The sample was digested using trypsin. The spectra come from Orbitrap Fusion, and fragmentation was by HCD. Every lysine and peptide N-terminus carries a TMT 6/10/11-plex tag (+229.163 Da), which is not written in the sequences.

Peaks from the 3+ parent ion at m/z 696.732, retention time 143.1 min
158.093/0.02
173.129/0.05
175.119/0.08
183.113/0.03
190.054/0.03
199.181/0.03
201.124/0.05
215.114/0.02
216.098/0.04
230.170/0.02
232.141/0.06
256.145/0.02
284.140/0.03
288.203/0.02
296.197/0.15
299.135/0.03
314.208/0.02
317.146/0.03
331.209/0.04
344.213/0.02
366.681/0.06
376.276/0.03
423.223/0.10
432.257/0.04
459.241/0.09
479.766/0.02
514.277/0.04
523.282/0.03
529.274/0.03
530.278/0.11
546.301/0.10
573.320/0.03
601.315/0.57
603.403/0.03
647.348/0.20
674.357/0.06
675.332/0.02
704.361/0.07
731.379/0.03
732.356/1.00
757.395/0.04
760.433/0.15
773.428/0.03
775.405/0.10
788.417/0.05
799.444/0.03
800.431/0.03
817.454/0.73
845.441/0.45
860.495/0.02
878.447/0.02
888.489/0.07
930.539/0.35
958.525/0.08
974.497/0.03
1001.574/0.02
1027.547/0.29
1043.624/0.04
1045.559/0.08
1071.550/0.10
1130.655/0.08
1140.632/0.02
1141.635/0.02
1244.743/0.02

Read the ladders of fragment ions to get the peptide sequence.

Neutral mass 2087.174 Da (precursor m/z 696.732, 3+).

y series from the C-terminal end, starting value H2O + H+ (19.018):
y1 175.119: +156.101 = R
y2 232.141: +57.022 = G
y3 331.209: +99.068 = V
y4 432.257: +101.048 = T
y5 546.301: +114.044 = N
y6 647.348: +101.047 = T
y7 760.433: +113.085 = L/I
y8 817.454: +57.021 = G
y9 930.539: +113.085 = L/I
y10 1043.624: +113.085 = L/I
y11 1130.655: +87.031 = S
Last y ion to whole peptide (MH+): 957.53 = a gap, not read here

The b series is read from the N-terminus and starts from a proton (1.007):
b1 344.213: +343.206 = N with the terminal +229.16
b2 459.241: +115.028 = D
b3 530.278: +71.037 = A
b4 601.315: +71.037 = A
b5 732.356: +131.041 = M
b6 845.441: +113.085 = L/I
b7 958.525: +113.084 = L/I
b8 1045.559: +87.034 = S

The matched sequence, NDAAMLLSIIGITNTVGR, has a theoretical mass of 2087.161 Da. The masses do not tell L from I, so that choice is not read from the ladders.

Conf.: 90%
Peaks accounted for: 158.093 y1-NH3; 173.129 internal LS-CO; 175.119 y1; 183.113 internal LS-H2O; 201.124 internal LS; 215.114 y2-NH3; 216.098 internal TN; 230.170 cleaved tag; 232.141 y2; 296.197 internal LLS-H2O; 299.135 internal TNT-H2O; 314.208 internal LLS; 317.146 internal TNT; 331.209 y3; 344.213 b1; 432.257 y4; 459.241 b2; 529.274 y5-NH3; 530.278 b3; 546.301 y5; 573.320 a4; 601.315 b4; 647.348 y6; 704.361 a5; 732.356 b5; 760.433 y7; 799.444 y8-H2O; 800.431 y8-NH3; 817.454 y8; 845.441 b6; 930.539 y9; 958.525 b7; 1027.547 b8-H2O; 1043.624 y10; 1045.559 b8; 1130.655 y11; 1140.632 b9-H2O; 1141.635 b9-H2O isotope